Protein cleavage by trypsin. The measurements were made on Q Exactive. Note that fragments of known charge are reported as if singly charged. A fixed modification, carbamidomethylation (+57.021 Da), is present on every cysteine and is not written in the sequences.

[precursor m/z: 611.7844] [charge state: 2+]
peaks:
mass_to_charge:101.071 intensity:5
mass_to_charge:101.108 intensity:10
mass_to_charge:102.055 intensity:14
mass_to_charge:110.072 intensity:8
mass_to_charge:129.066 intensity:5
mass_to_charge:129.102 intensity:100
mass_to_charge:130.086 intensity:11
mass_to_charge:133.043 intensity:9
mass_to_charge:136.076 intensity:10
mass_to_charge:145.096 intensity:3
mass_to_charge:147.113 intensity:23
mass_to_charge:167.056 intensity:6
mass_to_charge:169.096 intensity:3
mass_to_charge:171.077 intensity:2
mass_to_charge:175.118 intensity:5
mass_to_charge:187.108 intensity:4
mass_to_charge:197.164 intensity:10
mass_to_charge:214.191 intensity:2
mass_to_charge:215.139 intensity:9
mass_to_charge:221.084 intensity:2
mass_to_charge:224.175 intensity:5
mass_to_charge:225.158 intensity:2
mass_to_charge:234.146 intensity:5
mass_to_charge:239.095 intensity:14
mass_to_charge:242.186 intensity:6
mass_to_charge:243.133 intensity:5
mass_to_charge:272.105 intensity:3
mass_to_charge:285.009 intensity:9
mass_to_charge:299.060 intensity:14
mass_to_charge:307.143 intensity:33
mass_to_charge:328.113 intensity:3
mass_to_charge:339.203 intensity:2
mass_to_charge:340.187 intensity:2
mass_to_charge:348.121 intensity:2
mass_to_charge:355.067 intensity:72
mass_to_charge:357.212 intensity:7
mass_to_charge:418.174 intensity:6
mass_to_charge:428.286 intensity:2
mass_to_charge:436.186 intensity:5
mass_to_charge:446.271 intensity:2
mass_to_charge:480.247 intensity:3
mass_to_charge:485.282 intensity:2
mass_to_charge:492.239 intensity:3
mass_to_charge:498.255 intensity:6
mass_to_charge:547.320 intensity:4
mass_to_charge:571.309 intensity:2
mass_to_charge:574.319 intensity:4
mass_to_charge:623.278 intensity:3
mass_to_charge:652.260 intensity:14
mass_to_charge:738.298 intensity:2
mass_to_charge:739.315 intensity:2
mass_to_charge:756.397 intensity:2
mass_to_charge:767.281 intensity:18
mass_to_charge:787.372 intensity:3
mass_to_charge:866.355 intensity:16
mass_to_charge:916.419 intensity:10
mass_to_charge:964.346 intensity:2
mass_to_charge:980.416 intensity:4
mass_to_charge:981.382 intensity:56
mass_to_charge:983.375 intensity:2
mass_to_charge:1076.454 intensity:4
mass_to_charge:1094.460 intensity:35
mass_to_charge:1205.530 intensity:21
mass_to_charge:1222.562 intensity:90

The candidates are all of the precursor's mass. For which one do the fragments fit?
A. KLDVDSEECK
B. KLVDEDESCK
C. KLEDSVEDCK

Choose A, KLDVDSEECK.

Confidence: high
Annotated peaks: 147.11 y1 | 307.14 y2 | 436.19 y3 | 652.26 y5 | 767.28 y6 | 866.36 y7 | 981.38 y8 | 1094.46 y9 | 242.19 b2 | 357.21 b3 | 571.31 b5 | 916.42 b8 | 1076.45 b9 | 129.10 y1-H2O | 130.09 y1-NH3 | 418.17 y3-H2O | 964.35 y8-NH3 | 224.18 b2-H2O | 225.16 b2-NH3 | 339.20 b3-H2O | 340.19 b3-NH3 | 101.11 a1 | 214.19 a2 | 1222.56 precursor | 102.06 imm(E) | 133.04 imm(C(cam))